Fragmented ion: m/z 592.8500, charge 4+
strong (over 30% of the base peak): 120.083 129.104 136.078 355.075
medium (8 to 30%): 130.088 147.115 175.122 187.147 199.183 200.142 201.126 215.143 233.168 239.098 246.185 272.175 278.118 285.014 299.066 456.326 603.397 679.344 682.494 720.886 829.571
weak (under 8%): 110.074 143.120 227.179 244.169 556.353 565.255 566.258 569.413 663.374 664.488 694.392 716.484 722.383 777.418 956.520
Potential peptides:
1. ILKLTLFVN(+0.98)GQPRPLESSQVK (confidence 0.90)
Modifications: deamidation on N9; Calculated monoisotopic mass: 2367.3526 Da; Matched intensity: 42%; Residues the ladder does not order: K3-T5, G10-Q19
Ions assigned:
- 120.083: imm(F)
- 129.104: y(1)-H2O
- 130.088: y(1)-NH3
- 147.115: y(1)
- 199.183: a(2)
- 227.179: b(2)
- 246.185: y(2)
- 456.326: internal-LKLT
- 569.413: b(5)
- 663.374: y(12)++
- 664.488: b(6)-H2O
- 682.494: b(6)
- 720.886: y(13)++
- 829.571: b(7)

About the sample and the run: In terms of species, the sample is from Homo sapiens. Digestion of the proteins employed trypsin. Method used for fragmentation: HCD.